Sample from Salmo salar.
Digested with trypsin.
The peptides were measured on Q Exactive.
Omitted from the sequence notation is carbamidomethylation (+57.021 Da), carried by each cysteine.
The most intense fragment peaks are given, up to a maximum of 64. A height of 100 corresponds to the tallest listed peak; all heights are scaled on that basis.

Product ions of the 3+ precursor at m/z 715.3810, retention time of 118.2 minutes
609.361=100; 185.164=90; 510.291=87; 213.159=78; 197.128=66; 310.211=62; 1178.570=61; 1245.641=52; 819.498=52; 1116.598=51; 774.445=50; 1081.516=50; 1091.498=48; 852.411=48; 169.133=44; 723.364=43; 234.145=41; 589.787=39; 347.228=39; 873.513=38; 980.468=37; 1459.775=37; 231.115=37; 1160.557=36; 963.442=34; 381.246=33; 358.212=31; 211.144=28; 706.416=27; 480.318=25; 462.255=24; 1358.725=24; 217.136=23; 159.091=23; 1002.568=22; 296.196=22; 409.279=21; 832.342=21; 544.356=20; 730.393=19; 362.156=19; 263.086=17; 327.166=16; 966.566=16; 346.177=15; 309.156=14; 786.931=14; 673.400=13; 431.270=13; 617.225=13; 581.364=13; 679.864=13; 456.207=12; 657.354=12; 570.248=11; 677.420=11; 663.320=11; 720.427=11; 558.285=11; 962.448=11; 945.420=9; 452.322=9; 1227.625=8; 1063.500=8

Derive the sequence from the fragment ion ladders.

Precursor neutral mass is 2143.121 Da (m/z 715.3810, charge state 3+).

y ions in order from the C-terminus, measured from water plus a proton (19.018):
y2 234.145: +215.127 = a gap that could be K + S
y3 347.228: +113.083 = L/I
y4 462.255: +115.027 = D
y6 723.364: +261.109 = a gap that could be F + N
y7 852.411: +129.047 = E
y8 980.468: +128.057 = Q
y9 1081.516: +101.048 = T
y10 1178.570: +97.054 = P
Subtracting the last y ion from MH+: 965.56 = unidentified residues

The b-ion series, read from the N-terminus, with a start of 1.007 (one proton):
b2 197.128: +196.121 = a gap that could be P + V
b3 296.196: +99.068 = V
b4 409.279: +113.083 = L/I
b5 480.318: +71.039 = A
b6 609.361: +129.043 = E
b7 706.416: +97.055 = P
b8 819.498: +113.082 = L/I
b9 966.566: +147.068 = F

Result: {196.121}VLAEPLFPTQE{261.109}DL{215.127}, incomplete where a mass is shown. Each L may be isoleucine.

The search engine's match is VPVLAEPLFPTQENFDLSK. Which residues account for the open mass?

196.121 = VP (calculated 196.121)
261.109 = NF (calculated 261.111)
215.127 = SK (calculated 215.127)
The peptide's calculated mass is 2143.120 Da.

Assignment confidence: very high, 99%
Assigned peaks:
mz,ion
609.361,b6
185.164,internal VL-CO
510.291,internal PVLAE
213.159,internal VL
197.128,b2
310.211,internal PVL
1178.570,y10
819.498,b8
1081.516,y9
852.411,y7
169.133,a2
723.364,y6
234.145,y2
589.787,y10 2+
347.228,y3
980.468,y8
1160.557,y10-H2O
963.442,y8-NH3
358.212,internal PLF
211.144,internal PL
706.416,b7
480.318,b5
462.255,y4
296.196,b3
409.279,b4
327.166,internal PTQ
966.566,b9
346.177,internal FPT
309.156,internal PTQ-H2O
581.364,a6
456.207,internal PTQE
570.248,internal PTQEN
663.320,y11 2+
962.448,y8-H2O
452.322,a5
1063.500,y9-H2O